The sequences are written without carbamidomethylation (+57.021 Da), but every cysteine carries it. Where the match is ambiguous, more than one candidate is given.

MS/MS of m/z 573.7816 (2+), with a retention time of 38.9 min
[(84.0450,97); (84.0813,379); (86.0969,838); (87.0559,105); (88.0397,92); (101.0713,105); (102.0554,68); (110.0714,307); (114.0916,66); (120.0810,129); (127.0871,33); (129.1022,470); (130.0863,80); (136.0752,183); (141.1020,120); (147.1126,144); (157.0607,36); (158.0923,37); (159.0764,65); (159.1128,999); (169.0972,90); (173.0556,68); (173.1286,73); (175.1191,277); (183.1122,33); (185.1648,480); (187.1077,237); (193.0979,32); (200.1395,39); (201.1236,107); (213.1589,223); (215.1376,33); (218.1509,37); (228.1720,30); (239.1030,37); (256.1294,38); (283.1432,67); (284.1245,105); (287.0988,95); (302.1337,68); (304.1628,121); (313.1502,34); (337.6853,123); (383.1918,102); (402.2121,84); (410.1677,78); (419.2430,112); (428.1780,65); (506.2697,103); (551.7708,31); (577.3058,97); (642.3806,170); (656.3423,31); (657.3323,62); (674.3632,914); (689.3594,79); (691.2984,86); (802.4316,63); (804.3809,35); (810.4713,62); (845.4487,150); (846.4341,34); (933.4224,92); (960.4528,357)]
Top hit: SVDGNPASPFR 99%
Elemental formula: C49H75N15O17 | Calculated monoisotopic mass: 1145.5465 Da | Precursor error: +1.8 ppm | Intensity explained: 43% | Bonds covered: 7 of 10 | Protein: long-chain-fatty-acid--CoA ligase (DPMN_141813, A0A9D4GAP9) | Residues: 48-58 | Organism: Dreissena polymorpha
Peak labels:
175.1191: y1
419.2430: y3
506.2697: y4
577.3058: y5
674.3632: y6
337.6853: y6++
960.4528: y9
187.1077: b2
302.1337: b3
158.0923: y1-NH3
402.2121: y3-NH3
657.3323: y6-NH3
169.0972: b2-H2O
284.1245: b3-H2O
159.1128: a2
256.1294: int. PAS
287.0988: int. DGN
87.0559: immonium N
88.0397: immonium D
120.0810: immonium F

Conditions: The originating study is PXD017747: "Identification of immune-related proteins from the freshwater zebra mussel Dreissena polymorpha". The analysed material came from Dreissena polymorpha. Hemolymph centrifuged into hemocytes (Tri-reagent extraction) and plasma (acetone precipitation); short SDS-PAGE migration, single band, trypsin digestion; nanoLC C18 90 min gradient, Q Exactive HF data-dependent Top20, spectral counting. Peptides were generated by digestion with trypsin. The instrument used was Q Exactive HF.